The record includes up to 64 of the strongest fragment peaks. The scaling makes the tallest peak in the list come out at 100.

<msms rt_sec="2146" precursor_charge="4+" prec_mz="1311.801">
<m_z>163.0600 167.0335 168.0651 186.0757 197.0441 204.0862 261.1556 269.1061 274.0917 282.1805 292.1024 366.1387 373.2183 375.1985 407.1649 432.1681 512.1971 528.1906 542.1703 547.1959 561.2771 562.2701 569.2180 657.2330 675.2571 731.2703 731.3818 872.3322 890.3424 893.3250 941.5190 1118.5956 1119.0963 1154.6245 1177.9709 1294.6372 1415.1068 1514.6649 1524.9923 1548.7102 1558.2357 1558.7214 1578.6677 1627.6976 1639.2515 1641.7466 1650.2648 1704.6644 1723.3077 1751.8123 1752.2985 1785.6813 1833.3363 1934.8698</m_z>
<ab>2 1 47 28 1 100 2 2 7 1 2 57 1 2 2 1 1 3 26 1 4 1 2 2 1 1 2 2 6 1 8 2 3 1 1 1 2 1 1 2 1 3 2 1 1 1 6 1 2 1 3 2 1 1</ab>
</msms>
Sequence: MHYDQSQPPYYN(HexNAc3Hex5Fuc1NeuAc2)VTAM(ox)NVPIAVWNGGK
ID confidence: 0.90
Not ruled out: none found
Elemental formula: C221H335N41O101S2
Calculated monoisotopic mass: 5243.1779 Da
Share of listed intensity explained: 81%
Annotated peaks: 204.0862 is HexNAc oxonium | 366.1387 is HexHexNAc oxonium | 168.0651 is HexNAc-2H2O oxonium | 186.0757 is HexNAc-H2O oxonium | 941.5190 is y9 | 274.0917 is NeuAc-H2O oxonium | 1650.2648 is Y1^2 | 890.3424 is b7 | 561.2771 is y5 | 528.1906 is Hex2HexNAc oxonium | 872.3322 is b7-H2O | 292.1024 is NeuAc oxonium | 269.1061 is b2 | 657.2330 is HexHexNAcNeuAc oxonium | 375.1985 is y4 | 261.1556 is y3 | 1548.7102 is Y0^2 | 731.3818 is y7 | 282.1805 is internal PIA | 547.1959 is b4 | 675.2571 is b5 | 1154.6245 is y11 | 512.1971 is HexHexNAcFuc oxonium | 432.1681 is b3 | 1751.8123 is Y2^2

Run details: Digested with trypsin. The method of fragmentation was HCD.